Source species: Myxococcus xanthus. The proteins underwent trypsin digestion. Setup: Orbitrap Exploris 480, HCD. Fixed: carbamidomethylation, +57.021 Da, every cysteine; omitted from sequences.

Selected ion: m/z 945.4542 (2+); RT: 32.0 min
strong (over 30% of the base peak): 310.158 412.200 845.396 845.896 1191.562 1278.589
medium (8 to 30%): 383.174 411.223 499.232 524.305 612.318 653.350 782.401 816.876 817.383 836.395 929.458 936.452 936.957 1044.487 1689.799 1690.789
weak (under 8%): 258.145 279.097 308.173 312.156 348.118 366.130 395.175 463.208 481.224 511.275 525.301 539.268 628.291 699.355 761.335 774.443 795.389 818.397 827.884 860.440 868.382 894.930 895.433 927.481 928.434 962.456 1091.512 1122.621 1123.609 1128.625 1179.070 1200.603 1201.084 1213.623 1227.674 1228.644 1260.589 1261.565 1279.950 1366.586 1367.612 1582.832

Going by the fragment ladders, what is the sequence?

The neutral mass calculated from the precursor m/z 945.4542 and charge 2+ is 1888.894 Da.

Series: y; read from: C-terminus; start: water plus a proton (19.018):
y? 411.223: +392.205 = an unresolved gap
y? 524.305: +113.082 = L/I
y? 653.350: +129.045 = E
y? 782.401: +129.051 = E
y? 929.458: +147.057 = F
y? 1044.487: +115.029 = D
y? 1191.562: +147.075 = F
y? 1278.589: +87.027 = S
y? 1689.799: +411.210 = an unresolved gap
From the last y ion to the intact peptide (MH+): 200.10 = a gap that could be L/I + S, or T + V

b ions: N-terminus first, starting mass one proton (1.007):
b? 258.145: +257.138 = a gap that could be E + K, or R + T
b? 612.318: +354.173 = K(+226.08)
b? 699.355: +87.037 = S
b? 1366.586: +667.231 = an unresolved gap

From b 258.145, y 1689.799 and the neutral mass: 57.04 = G

So far the sequence reads <200.10>GK(bio)SFDFEEL<392.205>, with masses in place of the unread parts. L = Leu or Ile.

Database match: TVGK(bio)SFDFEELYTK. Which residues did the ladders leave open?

200.10 = TV (calculated 200.116)
392.205 = YTK (calculated 392.206)
Calculated mass 1888.892 Da; observed 1888.894 Da.

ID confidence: probable, 90%
Marked peaks: [(1278.589, "y10"), (845.896, "y12 2+ M+1"), (845.396, "y12 2+"), (412.200, "internal GK(bio)"), (1191.562, "y9"), (411.223, "y3"), (1044.487, "y8"), (612.318, "b4"), (1690.789, "y12 M+1"), (817.383, "y11 2+ M+1"), (1689.799, "y12"), (499.232, "internal GK(bio)S"), (524.305, "y4"), (929.458, "y7"), (836.395, "y12-H2O 2+"), (936.957, "prec-NH3 2+"), (653.350, "y5"), (816.876, "y11 2+"), (782.401, "y6"), (936.452, "prec-H2O 2+"), (895.433, "y13 2+ M+1"), (1261.565, "y10-NH3"), (481.224, "b7 2+"), (894.930, "y13 2+"), (1260.589, "y10-H2O"), (1366.586, "b10"), (699.355, "b5"), (258.145, "b3")]